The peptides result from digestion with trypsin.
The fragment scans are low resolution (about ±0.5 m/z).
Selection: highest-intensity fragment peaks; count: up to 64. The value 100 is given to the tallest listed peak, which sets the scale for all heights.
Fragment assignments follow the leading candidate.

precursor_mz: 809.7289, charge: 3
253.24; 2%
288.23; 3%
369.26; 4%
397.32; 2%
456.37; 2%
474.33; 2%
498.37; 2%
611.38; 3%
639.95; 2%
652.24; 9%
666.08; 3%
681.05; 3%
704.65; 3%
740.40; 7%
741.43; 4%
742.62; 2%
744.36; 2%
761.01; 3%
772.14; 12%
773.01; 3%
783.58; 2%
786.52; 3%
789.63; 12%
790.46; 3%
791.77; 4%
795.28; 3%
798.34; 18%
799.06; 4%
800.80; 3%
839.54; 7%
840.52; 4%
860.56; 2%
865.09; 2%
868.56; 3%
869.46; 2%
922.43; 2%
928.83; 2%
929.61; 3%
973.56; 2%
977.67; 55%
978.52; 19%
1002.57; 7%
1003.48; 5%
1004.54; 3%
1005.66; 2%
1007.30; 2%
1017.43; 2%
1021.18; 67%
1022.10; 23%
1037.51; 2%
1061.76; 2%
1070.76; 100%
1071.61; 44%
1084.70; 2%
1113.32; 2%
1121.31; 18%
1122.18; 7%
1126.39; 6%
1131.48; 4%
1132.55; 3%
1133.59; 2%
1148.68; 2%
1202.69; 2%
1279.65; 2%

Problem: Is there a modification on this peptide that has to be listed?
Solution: No, there is none to report.

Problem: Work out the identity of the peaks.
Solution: 498.37 y4, 611.38 y5 +L, 740.40 y6 +E, 839.54 y7 +V, 1002.57 y8 +Y, 1131.48 y9 +E, 1202.69 y10 +A, 666.08 y11^2 +K, 772.14 y13^2 +PD, 977.67 y17^2, 652.24 y17^3, 1021.18 y18^2 +S, 1070.76 y19^2 +V, 1121.31 y20^2 +T, 288.23 b2 +WT, 798.34 y14-H2O^2, 369.26 b3-H2O, 741.43 y6 13C, 840.52 y7 13C, 1003.48 y8 13C, 1132.55 y9 13C

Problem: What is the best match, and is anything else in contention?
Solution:
1. WTVSPENAPDKAEYVELTYSK (99%)

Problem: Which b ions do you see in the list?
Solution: b2.